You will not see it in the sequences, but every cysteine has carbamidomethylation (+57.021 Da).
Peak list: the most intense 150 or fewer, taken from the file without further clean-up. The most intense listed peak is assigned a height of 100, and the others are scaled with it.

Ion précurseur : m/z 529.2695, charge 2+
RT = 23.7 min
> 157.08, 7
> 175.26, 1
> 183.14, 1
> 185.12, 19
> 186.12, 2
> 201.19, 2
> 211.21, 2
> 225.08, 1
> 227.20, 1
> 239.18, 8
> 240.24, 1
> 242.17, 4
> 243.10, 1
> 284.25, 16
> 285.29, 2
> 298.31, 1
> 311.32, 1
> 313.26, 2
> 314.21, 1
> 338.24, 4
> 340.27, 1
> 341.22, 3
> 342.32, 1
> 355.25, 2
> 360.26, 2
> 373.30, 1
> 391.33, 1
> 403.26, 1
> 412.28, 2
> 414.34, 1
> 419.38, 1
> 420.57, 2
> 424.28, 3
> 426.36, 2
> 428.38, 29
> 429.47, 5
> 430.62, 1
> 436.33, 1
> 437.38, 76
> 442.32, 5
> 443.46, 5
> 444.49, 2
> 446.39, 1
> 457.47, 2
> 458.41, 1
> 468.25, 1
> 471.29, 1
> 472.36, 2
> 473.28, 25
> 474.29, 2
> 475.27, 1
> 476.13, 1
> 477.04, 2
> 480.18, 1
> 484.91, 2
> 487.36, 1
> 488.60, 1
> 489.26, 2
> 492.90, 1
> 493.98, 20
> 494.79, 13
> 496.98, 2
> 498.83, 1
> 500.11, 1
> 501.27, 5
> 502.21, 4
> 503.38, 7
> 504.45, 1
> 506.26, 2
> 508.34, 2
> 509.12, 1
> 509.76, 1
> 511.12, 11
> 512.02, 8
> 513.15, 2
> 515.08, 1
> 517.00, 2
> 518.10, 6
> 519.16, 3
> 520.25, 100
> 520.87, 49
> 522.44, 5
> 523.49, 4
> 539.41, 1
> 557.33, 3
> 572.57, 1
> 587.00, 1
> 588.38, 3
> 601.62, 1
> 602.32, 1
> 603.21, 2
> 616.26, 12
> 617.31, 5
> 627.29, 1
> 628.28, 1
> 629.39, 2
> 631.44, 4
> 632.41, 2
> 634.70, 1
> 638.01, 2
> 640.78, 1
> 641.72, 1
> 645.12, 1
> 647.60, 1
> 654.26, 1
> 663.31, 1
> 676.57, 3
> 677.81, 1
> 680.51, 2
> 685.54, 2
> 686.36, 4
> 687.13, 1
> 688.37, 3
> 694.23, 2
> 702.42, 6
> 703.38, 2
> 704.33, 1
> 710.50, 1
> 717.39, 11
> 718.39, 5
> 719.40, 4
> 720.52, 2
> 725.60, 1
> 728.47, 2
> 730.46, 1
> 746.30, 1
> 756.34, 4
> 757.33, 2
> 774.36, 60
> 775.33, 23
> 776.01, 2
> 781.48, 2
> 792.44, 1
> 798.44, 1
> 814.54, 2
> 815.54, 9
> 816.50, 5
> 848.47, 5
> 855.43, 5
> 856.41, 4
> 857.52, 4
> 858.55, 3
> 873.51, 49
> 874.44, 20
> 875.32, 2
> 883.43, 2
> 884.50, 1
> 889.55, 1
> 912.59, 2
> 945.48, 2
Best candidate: ALVGTDYYR, 0.99
Monoisotopic mass: 1056.5240 Da
Mass error: +0.4 ppm
Explained intensity: 57%
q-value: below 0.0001
Residues the ladder does not order: none
Annotation:
* 338.24 = y2 +YR
* 501.27 = y3 +Y
* 616.26 = y4 +D
* 717.39 = y5 +T
* 774.36 = y6 +G
* 873.51 = y7 +V
* 437.38 = y7(2+)
* 493.98 = y8(2+) +L
* 185.12 = b2 +AL
* 284.25 = b3 +V
* 341.22 = b4 +G
* 442.32 = b5 +T
* 557.33 = b6 +D
* 883.43 = b8 +YY
* 756.34 = y6-H2O
* 428.38 = y7-H2O(2+)
* 424.28 = b5-H2O
* 702.42 = b7-H2O
* 520.25 = parent-H2O(2+)
* 617.31 = y4 M+1
* 703.38 = b7-H2O M+1
* 718.39 = y5 M+1
* 757.33 = y6-H2O M+1
* 775.33 = y6 M+1
* 874.44 = y7 M+1
* 884.50 = b8 M+1

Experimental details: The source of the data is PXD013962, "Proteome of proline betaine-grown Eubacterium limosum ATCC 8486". Material from Eubacterium limosum was analysed. Anaerobic cultures harvested at OD600 0.45; cryogrinding, RIPA and urea/thiourea lysis, TCA precipitation, trypsin digestion; 2D LC (high-pH C18, 8 fractions, then low-pH C18) on Orbitrap Fusion with CID/ETD ion-trap MS2. Sample conditions: strain: ATCC 8486; material: cells; medium: defined medium with 50 mM proline betaine; treatment: growth substrate proline betaine. Protein digestion was performed with trypsin. Instrument | Orbitrap Fusion. Fragment masses are of low resolution, good to about 0.5 m/z.